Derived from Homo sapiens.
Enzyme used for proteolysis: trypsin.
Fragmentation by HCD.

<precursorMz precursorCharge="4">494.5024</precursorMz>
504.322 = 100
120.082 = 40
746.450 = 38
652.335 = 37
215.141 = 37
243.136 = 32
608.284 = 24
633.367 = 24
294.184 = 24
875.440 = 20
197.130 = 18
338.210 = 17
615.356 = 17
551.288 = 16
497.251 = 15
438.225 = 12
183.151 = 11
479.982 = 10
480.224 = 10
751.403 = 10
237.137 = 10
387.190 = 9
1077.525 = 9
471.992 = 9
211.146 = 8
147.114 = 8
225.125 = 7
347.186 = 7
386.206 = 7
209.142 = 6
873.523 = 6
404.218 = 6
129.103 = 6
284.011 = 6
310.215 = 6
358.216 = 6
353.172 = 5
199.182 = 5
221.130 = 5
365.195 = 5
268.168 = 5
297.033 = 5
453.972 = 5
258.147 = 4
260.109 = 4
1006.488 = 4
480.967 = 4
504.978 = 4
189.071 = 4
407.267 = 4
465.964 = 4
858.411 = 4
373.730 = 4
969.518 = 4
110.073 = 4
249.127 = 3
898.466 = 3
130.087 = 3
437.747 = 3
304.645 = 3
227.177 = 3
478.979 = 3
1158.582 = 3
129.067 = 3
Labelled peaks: imm(H) at 110.073, imm(F) at 120.082, y(1)-H2O at 129.103, y(1)-NH3 at 130.087, y(1) at 147.114, a(2) at 209.142, b(2) at 237.137, y(2)-H2O at 258.147, int(GMA) at 260.109, int(PLG) at 268.168, b(5)++ at 304.645, b(3)-H2O at 347.186, b(6)++ at 353.172, b(3) at 365.195, y(3)-H2O at 386.206, y(3)-NH3 at 387.190, y(3) at 404.218, b(8)++ at 438.225, b(4) at 480.224, y(4) at 551.288, b(5) at 608.284, y(5) at 652.335, y(6) at 751.403, b(8)-NH3 at 858.411, b(8) at 875.440, y(7) at 898.466, y(8) at 969.518, b(9) at 1006.488, b(10) at 1077.525
Ranking:
1. HVQDQPLGMAFVTFQEK - confident
Monoisotopic mass: 1973.9669 Da
Precursor error: +6.9 ppm
Explained intensity: 39%
Backbone bonds with an ion: 13 of 16
Order not fixed by the main ion series: H1-V2, L7-G8, Q15-E16